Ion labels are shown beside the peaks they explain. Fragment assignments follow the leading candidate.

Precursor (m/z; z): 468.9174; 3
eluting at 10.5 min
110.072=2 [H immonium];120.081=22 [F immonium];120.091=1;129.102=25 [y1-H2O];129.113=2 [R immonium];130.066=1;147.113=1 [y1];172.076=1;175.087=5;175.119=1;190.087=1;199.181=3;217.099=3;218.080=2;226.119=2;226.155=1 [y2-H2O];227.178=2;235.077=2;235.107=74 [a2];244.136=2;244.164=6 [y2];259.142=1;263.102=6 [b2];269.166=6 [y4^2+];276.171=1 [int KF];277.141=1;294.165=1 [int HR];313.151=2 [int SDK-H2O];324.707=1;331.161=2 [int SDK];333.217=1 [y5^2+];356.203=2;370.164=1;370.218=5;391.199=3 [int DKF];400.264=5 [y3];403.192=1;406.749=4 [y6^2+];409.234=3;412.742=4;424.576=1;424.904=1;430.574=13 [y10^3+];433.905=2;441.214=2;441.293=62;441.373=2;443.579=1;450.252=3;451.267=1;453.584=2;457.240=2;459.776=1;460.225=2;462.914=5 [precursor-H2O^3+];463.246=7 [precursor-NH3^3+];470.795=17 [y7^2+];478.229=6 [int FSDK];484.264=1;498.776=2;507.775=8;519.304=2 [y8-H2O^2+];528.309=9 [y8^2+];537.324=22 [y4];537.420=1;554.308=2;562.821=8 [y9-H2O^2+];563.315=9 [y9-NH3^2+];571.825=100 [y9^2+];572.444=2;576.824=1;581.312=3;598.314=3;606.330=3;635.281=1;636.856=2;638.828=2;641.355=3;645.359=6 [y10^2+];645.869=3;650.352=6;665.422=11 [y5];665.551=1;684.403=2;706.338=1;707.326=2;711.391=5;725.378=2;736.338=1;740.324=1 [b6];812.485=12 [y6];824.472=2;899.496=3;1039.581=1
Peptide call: DFSDKFKHRPK (very strong)
Molecular formula: C64H97N19O17
Error: -0.4 ppm
Intensity explained: 67%
Bond coverage: 10 of 10
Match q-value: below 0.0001
Species: Akkermansia muciniphila
Order not fixed by the main ion series: none

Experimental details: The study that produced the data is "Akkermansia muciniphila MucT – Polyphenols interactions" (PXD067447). Species sampled: Akkermansia muciniphila ATCC BAA-835. The sample: strain: MucT (ATCC BAA-835); material: cells; medium: basal medium; treatment: vehicle control; time: 21 h. Digestion enzyme: trypsin. How were the spectra acquired? On Orbitrap Exploris 480, using HCD.